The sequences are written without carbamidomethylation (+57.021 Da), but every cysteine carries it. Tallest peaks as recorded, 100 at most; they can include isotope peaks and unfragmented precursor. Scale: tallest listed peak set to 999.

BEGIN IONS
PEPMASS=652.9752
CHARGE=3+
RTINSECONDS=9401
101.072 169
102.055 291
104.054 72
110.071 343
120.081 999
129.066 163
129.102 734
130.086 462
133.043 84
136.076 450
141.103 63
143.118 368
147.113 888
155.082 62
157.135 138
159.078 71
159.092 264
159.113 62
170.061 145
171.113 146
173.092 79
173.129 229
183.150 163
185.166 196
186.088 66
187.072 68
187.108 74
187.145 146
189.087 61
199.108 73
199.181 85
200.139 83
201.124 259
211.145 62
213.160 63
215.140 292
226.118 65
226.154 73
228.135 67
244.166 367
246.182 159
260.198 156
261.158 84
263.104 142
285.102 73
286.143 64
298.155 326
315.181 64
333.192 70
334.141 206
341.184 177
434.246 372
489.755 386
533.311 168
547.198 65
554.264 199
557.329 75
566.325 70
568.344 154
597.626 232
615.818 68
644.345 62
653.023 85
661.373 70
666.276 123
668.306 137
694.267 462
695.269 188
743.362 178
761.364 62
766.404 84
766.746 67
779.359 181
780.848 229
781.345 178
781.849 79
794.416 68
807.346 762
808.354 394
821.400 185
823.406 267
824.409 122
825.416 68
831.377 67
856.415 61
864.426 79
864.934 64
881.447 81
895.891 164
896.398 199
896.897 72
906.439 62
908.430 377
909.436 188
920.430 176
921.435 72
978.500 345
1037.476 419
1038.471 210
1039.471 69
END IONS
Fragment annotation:
y1	147.113
y2	246.182
y4	434.246
y5	533.311
y6	661.373
y7	821.400
y8	908.430
y9	1037.476
b2	285.102
b4	547.198
b5	694.267
b6	807.346
b7	920.430
y1-H2O	129.102
y1-NH3	130.086
y6-NH3	644.345
a6	779.359
immonium Q	101.072
immonium E	102.055
immonium M	104.054
immonium H	110.071
immonium F	120.081
immonium C(cam)	133.043
b5 13C	695.269
b6 13C	808.354
y8 13C	909.436
b7 13C	921.435
y9 13C	1038.471
y9 13C2	1039.471
Rank 1: M[Oxidation]HFDFLIESCQVGMVK
Estimated confidence: very strong, 99%
Intensity explained: 47%
Taxon: Homo sapiens
Residues whose order the peaks leave open: M1-H2, F3-D4, G13-M14

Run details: The sample comes from Homo sapiens. Experimental condition: method: Q Exactive, LC-MS/MS. The peptides result from digestion with trypsin. The fragmentation method was HCD.